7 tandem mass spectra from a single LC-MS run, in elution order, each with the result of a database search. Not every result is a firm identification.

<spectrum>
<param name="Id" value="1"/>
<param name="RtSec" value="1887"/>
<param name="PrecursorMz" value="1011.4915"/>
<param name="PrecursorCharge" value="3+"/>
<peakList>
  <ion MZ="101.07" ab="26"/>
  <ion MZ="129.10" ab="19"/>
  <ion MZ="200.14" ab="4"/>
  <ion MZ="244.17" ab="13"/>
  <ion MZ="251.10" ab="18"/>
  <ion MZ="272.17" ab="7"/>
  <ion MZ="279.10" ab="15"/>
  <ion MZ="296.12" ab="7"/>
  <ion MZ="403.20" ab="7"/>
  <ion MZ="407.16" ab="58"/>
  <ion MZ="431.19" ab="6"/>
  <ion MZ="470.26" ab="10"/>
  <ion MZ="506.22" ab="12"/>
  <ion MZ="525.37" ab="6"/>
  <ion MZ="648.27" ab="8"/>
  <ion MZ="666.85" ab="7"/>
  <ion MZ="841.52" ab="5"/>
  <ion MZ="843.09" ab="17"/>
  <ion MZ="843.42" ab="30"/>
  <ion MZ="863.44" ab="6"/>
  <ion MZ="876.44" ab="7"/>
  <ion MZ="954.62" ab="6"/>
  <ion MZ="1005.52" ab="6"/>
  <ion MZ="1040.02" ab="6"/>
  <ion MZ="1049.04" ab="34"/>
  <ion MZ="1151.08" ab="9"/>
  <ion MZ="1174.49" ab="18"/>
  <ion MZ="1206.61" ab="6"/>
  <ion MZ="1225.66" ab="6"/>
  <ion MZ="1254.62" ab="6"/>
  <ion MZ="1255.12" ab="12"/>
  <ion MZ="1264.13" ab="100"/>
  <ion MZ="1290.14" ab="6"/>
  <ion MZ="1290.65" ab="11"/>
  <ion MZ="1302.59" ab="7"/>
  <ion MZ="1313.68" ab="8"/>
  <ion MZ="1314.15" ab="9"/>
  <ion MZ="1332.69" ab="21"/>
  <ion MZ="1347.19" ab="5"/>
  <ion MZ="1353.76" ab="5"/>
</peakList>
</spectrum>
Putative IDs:
1. DYQVPEGFPGATGKLAVKPQWDCAPSRD (confidence 0.90)
Formula: C135H202N36O42S
Source protein: Sulfatase (Amuc_1033, B2UQX4)
Fragment annotation: imm(Q) (101.07), a2+ (251.10), b2+ (279.10), b3+ (407.16), internal-PEGF (431.19), b4+ (506.22), y6+ (648.27), y20-H2O++ (1040.02), y20++ (1049.04), y22++ (1151.08), y10+ (1174.49), y23-H2O++ (1206.61), y24-H2O++ (1255.12), y24++ (1264.13), y11+ (1302.59), y25++ (1313.68)

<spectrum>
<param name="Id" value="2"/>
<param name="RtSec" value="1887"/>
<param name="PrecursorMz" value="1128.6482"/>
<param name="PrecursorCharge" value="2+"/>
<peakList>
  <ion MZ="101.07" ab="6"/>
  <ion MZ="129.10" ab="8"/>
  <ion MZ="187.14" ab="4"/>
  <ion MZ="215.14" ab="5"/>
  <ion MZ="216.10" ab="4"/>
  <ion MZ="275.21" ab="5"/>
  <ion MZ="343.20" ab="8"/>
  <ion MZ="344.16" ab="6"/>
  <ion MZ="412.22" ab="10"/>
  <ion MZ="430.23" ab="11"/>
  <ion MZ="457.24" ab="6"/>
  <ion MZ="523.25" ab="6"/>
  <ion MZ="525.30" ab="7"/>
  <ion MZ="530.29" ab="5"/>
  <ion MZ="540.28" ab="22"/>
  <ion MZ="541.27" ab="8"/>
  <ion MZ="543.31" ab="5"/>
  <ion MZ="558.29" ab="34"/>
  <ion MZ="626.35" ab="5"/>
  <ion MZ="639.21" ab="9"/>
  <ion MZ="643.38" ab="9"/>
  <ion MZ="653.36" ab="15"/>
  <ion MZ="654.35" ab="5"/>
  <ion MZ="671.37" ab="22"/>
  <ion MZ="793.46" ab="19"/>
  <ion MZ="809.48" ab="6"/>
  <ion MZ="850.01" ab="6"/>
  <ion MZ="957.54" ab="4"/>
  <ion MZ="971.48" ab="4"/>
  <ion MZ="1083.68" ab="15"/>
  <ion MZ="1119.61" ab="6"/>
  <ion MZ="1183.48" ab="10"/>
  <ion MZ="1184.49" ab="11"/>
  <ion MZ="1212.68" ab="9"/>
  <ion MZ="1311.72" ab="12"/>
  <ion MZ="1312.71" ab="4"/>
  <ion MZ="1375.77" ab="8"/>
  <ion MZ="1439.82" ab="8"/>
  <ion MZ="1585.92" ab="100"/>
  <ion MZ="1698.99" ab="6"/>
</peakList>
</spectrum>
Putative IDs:
1. TLQSGAIPIYEPKLEELVKK (confidence 0.90)
Formula: C104H174N24O31
Source protein: UDP-glucose 6-dehydrogenase (Amuc_1435, B2UKY4)
Fragment annotation: imm(Q) (101.07), y1-H2O+ (129.10), a2+ (187.14), b2+ (215.14), internal-QS (216.10), y2+ (275.21), b3+ (343.20), internal-QSGA (344.16), b4-H2O+ (412.22), b4+ (430.23), a6+ (530.29), b6-H2O+ (540.28), b6-NH3+ (541.27), b6+ (558.29), a7+ (643.38), b7-H2O+ (653.36), b7+ (671.37), y13++ (793.46), y14++ (850.01), y9+ (1083.68), y11+ (1375.77), y13+ (1585.92), y14+ (1698.99)

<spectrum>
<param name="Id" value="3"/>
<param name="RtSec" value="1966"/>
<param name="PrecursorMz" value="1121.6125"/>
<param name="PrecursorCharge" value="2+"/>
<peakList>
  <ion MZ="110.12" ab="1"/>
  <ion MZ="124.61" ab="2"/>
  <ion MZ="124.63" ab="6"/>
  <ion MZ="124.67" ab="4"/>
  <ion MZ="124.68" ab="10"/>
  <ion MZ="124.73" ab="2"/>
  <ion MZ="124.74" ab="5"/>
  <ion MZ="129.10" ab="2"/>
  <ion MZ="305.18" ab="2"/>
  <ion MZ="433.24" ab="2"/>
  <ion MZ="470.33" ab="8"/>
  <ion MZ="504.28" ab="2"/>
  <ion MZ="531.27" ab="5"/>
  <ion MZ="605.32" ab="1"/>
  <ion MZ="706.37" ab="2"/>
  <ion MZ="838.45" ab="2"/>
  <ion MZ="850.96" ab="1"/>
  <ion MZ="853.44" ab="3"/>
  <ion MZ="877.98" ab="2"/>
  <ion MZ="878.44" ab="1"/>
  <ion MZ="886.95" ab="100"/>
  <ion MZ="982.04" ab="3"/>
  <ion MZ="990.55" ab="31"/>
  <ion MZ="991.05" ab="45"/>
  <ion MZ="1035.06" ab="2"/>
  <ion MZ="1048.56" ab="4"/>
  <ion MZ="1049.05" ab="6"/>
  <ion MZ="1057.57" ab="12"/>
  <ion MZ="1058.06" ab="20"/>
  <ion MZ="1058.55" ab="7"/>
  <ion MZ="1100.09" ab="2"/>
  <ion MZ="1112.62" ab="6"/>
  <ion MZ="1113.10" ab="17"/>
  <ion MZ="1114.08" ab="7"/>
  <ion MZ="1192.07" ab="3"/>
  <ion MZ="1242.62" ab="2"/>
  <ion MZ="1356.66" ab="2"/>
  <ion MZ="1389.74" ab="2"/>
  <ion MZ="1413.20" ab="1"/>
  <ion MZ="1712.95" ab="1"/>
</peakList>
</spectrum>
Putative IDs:
1. SWTRPLASAGRPVFMDPLIK (confidence 0.60)
Fragment annotation: y1-H2O+ (129.10), y4+ (470.33), b4+ (531.27), b16-NH3++ (878.44), b16++ (886.95), b19++ (1048.56), prec-H2O++ (1112.62), prec-NH3++ (1113.10)

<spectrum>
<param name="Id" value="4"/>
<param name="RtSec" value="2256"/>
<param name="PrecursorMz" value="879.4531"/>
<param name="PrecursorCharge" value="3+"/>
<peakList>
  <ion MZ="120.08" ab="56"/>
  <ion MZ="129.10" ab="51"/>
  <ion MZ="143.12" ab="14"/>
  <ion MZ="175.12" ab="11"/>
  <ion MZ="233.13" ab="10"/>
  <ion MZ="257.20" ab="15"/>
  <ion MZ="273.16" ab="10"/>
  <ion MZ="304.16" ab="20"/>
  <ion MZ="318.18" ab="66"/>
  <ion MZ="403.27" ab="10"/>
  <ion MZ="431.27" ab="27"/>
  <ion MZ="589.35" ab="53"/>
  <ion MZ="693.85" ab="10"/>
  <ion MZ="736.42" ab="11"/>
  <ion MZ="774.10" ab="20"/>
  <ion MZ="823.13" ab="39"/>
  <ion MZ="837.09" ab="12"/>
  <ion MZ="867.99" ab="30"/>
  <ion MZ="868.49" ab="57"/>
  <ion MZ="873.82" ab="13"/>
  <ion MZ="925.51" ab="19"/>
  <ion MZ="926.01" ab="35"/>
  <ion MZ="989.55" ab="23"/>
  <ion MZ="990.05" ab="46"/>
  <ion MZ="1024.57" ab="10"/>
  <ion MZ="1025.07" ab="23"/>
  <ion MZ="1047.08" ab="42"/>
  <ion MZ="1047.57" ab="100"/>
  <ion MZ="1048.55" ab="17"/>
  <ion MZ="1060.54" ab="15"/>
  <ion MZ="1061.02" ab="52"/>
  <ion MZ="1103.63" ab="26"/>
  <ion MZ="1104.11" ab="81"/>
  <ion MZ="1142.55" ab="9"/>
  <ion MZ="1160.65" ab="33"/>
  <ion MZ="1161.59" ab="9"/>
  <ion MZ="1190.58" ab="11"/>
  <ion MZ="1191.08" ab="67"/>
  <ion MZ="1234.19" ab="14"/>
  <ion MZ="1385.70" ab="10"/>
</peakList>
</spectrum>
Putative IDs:
1. KKPYPFDVFEPKWQQIWDER (confidence 0.60)
Fragment annotation: imm(F) (120.08), b2++ (129.10), y1+ (175.12), b2+ (257.20), y2+ (304.16), y18++ (1190.58), y10+ (1385.70)

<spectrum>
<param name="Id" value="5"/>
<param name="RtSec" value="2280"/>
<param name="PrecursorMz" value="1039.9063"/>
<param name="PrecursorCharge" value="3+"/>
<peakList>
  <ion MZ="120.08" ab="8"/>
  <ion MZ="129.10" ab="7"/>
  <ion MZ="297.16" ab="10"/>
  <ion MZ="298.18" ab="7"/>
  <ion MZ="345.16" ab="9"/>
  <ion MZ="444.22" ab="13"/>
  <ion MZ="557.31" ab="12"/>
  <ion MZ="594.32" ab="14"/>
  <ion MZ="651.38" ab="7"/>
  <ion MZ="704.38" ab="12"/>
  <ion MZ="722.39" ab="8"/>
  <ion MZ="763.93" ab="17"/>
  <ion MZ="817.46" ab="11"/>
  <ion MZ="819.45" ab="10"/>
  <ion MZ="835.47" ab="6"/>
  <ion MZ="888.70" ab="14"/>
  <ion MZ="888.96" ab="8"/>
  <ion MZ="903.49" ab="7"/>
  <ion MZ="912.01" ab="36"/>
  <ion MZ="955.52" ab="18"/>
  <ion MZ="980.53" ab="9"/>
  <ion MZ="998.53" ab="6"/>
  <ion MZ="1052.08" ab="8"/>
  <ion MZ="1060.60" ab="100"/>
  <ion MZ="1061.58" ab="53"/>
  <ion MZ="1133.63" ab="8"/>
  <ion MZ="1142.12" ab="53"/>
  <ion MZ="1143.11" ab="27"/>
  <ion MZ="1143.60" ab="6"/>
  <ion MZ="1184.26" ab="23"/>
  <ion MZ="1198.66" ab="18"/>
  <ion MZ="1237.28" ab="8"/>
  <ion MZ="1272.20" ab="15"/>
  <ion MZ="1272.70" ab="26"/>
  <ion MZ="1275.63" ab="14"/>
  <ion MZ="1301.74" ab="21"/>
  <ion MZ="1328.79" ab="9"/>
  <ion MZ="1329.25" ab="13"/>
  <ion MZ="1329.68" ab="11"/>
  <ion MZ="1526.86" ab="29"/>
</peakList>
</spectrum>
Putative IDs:
1. GFGTVLFLYPLSPAQPQPAAAHAQALRPAK (confidence 0.90)
Formula: C146H225N39O37
Source protein: Uncharacterized protein (Amuc_2112, B2UPP3)
Fragment annotation: imm(F) (120.08), y1-H2O+ (129.10), internal-PAQ (297.16), y3-NH3+ (298.18), b4-H2O+ (345.16), b5-H2O+ (444.22), b6-H2O+ (557.31), internal-PLSPAQ (594.32), y13++ (651.38), b7-H2O+ (704.38), b7+ (722.39), y15++ (763.93), b8-H2O+ (817.46), y16-NH3++ (819.45), b8+ (835.47), y18-NH3++ (903.49), y18++ (912.01), y19++ (955.52), b9-H2O+ (980.53), b9+ (998.53), y21-NH3++ (1052.08), y21++ (1060.60), y22++ (1142.12), y23++ (1198.66), y24++ (1272.20), y24++ 13C (1272.70), y13+ (1301.74), y15+ (1526.86)

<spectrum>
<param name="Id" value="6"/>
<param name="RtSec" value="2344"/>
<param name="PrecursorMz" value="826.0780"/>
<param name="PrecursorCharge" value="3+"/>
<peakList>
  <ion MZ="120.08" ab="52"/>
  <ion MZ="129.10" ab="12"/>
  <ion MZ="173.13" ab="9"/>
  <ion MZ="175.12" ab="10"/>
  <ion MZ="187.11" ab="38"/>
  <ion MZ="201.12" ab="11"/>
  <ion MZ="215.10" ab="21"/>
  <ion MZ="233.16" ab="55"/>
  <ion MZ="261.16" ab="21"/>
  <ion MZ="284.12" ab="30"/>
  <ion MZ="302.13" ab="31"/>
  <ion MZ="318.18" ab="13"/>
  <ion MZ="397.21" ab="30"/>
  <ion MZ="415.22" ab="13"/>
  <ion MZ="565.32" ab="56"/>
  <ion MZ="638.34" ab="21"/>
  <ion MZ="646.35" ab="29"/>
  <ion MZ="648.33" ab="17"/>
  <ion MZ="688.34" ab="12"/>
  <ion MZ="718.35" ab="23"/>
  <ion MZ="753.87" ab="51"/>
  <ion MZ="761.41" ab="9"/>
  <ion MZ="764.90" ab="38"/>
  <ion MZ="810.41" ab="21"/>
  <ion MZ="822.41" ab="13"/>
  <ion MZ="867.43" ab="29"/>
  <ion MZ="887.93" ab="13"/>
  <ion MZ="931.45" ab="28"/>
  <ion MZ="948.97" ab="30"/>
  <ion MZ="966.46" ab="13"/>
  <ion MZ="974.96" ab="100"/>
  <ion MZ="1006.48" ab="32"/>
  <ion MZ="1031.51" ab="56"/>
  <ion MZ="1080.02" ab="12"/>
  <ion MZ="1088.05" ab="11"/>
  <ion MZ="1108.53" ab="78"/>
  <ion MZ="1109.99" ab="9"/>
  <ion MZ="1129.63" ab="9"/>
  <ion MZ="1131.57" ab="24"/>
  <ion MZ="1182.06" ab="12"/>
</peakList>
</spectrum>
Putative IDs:
1. DVSLLSSMDHFDVRLDSPSLSR (confidence 0.99)
Formula: C105H170N30O37S
Source protein: non-specific serine/threonine protein kinase (Amuc_1421, B2UKX1)
Fragment annotation: imm(F) (120.08), internal-SL-CO (173.13), y1+ (175.12), a2+ (187.11), internal-SL (201.12), b2+ (215.10), b3-H2O+ (284.12), b3+ (302.13), b4-H2O+ (397.21), b4+ (415.22), y10++ (565.32), y6+ (646.35), y13++ (764.90), y14++ (822.41), y15++ (887.93), y16++ (931.45), y17-NH3++ (966.46), y17++ (974.96), y18++ (1031.51), y19++ (1088.05), y10+ (1129.63), y20++ (1131.57)

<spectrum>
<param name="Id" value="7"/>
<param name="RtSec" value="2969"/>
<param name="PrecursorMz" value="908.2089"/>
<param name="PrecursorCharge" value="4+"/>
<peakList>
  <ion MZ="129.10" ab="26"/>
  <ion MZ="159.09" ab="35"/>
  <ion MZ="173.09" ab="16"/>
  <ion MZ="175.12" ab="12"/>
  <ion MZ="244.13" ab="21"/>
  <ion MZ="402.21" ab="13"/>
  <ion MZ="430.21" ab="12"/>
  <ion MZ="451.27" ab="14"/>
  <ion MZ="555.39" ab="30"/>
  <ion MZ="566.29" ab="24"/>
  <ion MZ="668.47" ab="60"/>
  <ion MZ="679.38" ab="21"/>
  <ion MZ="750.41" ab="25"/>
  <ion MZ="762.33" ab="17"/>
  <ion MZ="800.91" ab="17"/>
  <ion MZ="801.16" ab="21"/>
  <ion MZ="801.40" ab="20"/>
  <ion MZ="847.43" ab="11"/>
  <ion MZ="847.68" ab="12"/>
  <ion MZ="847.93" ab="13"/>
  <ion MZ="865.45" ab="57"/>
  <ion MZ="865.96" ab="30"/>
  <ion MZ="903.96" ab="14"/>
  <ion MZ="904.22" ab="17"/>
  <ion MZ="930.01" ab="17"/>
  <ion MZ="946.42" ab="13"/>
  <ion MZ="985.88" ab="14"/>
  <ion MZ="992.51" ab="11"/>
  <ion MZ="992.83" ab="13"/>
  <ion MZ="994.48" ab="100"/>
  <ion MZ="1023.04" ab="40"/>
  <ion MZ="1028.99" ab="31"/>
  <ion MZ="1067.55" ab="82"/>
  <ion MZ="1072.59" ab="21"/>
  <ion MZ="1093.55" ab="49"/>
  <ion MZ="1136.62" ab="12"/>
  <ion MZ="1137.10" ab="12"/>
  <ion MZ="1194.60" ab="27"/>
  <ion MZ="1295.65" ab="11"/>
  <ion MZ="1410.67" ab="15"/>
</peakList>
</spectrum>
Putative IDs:
1. TAAWPKDEAEMQQVWKDMVEEQLLSEILRR (confidence 0.90)
Formula: C159H253N43O50S2
Source protein: Carboxyl-terminal protease (Amuc_1631, B2UM07)
Fragment annotation: imm(W) (159.09), b2+ (173.09), y1+ (175.12), b3+ (244.13), a4+ (402.21), b4+ (430.21), y27++++ (847.43), y27++++ 13C (847.68), y27++++ 13C2 (847.93), y14++ (865.96), prec-NH3++++ (903.96), prec-NH3++++ 13C (904.22), y15++ (930.01), y24+++ (992.51), y16++ (1023.04), y26+++ (1067.55), y17++ (1072.59), y18++ (1136.62)
Probable co-eluting peptide: LKSIIIPSVSFEDTTVEDAIDYLR, 3+, precursor 908.82. Ions: y3+ (451.27), b5+ (555.39), y4+ (566.29), b6+ (668.47), y5+ (679.38), y6+ (750.41), y7+ (865.45), y8+ (994.48), y9+ (1093.55), y10+ (1194.60), y11+ (1295.65)

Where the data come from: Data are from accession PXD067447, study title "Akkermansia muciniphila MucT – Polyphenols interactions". The specimen is from Akkermansia muciniphila ATCC BAA-835. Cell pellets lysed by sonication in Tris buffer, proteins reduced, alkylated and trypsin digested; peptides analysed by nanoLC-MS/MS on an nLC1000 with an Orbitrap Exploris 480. The sample: strain: MucT (ATCC BAA-835); material: cells; medium: basal medium; treatment: vehicle control; time: 21 h. Digested with trypsin. The peptide ions were fragmented by HCD; the mass spectrometer was Orbitrap Exploris 480.